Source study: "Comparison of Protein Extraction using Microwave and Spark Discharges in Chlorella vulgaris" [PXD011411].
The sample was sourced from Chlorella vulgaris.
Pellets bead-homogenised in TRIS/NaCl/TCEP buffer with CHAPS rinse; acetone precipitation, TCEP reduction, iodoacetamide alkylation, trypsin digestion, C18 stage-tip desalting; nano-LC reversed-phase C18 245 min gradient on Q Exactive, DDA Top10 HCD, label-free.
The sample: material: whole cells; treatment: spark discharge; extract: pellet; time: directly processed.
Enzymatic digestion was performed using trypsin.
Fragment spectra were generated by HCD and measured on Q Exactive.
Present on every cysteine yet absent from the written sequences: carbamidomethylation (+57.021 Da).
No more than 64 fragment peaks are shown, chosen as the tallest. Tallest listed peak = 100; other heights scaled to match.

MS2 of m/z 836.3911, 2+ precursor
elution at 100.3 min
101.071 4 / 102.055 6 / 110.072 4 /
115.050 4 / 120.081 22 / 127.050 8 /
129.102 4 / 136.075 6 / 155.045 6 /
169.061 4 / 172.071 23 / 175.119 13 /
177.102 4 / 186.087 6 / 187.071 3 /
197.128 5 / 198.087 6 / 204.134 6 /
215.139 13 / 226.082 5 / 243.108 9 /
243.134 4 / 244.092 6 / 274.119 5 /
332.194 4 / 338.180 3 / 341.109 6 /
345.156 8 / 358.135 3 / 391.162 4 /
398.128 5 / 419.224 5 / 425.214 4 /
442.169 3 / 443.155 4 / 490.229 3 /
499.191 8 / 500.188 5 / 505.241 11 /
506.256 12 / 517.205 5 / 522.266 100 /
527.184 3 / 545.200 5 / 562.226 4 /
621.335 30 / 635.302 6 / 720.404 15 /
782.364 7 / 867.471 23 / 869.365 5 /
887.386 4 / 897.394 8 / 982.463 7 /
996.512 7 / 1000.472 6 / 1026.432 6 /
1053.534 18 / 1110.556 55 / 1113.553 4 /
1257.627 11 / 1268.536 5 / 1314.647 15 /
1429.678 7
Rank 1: GNADGFGGEFVVPSYR
ID confidence: 99%
Monoisotopic mass: 1670.7689 Da; Matched intensity: 71%; Cleavages seen: 14 of 15; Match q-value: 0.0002; Protein's organism: Chlorella vulgaris; Stretches of unproven order: G1-N2
Peak assignments:
m/z 522.266: y4+
m/z 1110.556: y10+
m/z 621.335: y5+
m/z 867.471: y7+
m/z 172.071: b2+
m/z 120.081: Imm-F
m/z 1053.534: y9+
m/z 1314.647: y12+
m/z 720.404: y6+
m/z 175.119: y1+
m/z 505.241: y4-NH3+
m/z 1257.627: y11+
m/z 243.108: b3+
m/z 996.512: y8+
m/z 1429.678: y13+
m/z 244.092: internal ADG
m/z 136.075: Imm-Y
m/z 155.045: b2-NH3+
m/z 102.055: Imm-E
m/z 341.109: b4-NH3+
m/z 186.087: internal NA
m/z 398.128: b5-NH3+
m/z 226.082: b3-NH3+
m/z 197.128: internal VP
m/z 545.200: b6-NH3+
m/z 425.214: y3+
m/z 391.162: internal ADGF
m/z 115.050: internal GG
m/z 562.226: b6+
m/z 358.135: b4+
m/z 338.180: y2+
m/z 187.071: internal AD
Likely interfering peptide: EIETYHNLLEGGQEDFESSGAGK (3+), giving y2+ 204.134, b2+ 243.134, y4+ 332.194, y5+ 419.224, y6+ 506.256, y7+ 635.302, y8+ 782.364, b7+ 887.386, y9+ 897.394, b8+ 1000.472, y10+ 1026.432, b9+ 1113.553, y13+ 1268.536